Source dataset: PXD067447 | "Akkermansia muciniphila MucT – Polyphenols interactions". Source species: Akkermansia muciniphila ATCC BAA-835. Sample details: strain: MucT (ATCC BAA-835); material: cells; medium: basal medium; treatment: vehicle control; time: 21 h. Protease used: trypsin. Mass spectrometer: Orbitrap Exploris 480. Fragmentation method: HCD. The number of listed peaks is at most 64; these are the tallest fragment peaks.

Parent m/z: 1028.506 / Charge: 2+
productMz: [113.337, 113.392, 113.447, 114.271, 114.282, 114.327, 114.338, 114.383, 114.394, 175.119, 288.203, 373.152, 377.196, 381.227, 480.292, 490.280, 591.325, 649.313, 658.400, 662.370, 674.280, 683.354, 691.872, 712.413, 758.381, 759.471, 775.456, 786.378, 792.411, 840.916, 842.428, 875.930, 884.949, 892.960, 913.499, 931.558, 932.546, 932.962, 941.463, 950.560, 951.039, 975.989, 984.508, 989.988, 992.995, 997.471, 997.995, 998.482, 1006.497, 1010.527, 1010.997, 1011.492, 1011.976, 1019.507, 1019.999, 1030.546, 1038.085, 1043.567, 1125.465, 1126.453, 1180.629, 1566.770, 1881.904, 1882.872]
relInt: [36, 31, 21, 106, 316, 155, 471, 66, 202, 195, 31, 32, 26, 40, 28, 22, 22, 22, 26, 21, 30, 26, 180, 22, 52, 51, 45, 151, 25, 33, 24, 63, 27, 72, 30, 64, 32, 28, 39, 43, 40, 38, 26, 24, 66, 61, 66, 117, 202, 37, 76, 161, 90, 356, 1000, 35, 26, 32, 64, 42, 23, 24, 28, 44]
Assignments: 175.119 [y1], 373.152 [b3], 377.196 [y3], 490.280 [y4], 591.325 [y5], 662.370 [y6], 674.280 [b6], 683.354 [y12-NH3(2+)], 691.872 [y12(2+)], 775.456 [y7], 842.428 [y15(2+)], 875.930 [b16(2+)], 892.960 [y16(2+)], 931.558 [y8], 932.962 [y17-NH3(2+)], 941.463 [b17(2+)], 1019.507 [parent-H2O(2+)], 1019.999 [parent-NH3(2+)], 1043.567 [y9-NH3], 1125.465 [b10], 1180.629 [y10-NH3], 1881.904 [b17]
Match: C(+71.04)PTTAENAHERLATLAMR
Assignment confidence: medium